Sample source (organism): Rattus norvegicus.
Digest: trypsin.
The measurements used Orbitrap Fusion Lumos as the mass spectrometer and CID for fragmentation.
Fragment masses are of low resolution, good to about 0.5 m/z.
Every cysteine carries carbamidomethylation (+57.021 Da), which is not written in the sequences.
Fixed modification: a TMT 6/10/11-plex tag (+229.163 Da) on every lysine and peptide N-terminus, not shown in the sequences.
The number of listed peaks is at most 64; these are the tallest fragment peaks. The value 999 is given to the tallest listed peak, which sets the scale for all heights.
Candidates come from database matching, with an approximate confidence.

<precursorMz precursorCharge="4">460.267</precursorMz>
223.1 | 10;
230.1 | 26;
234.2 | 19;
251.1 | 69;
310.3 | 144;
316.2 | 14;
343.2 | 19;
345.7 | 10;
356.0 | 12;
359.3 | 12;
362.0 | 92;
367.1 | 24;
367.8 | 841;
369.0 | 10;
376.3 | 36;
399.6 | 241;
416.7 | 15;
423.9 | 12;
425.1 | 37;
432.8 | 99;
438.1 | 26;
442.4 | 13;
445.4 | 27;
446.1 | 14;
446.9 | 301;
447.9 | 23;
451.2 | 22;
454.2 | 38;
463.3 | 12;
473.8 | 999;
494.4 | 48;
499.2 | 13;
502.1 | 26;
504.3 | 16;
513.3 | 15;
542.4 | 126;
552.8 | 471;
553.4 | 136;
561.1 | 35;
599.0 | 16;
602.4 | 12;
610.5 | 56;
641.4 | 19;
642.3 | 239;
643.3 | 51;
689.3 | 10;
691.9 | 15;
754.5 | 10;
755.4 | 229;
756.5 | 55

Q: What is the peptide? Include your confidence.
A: IIGELHPDDRSK
Match confidence: 99%

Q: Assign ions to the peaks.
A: y6 2+ 473.8, y4 2+ 367.8, b8 2+ 552.8, b6 2+ 446.9, y8 3+ 399.6, b4 642.3, b5 755.4, y3 2+ or y6-H2O 3+ 310.3, y7 2+ 542.4, y7 3+ 362.0, b9 2+ 610.5, b5 isotope 756.5, b4 isotope 643.3, y1 376.3

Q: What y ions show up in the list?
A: y1, y4, y6, y7 and y8.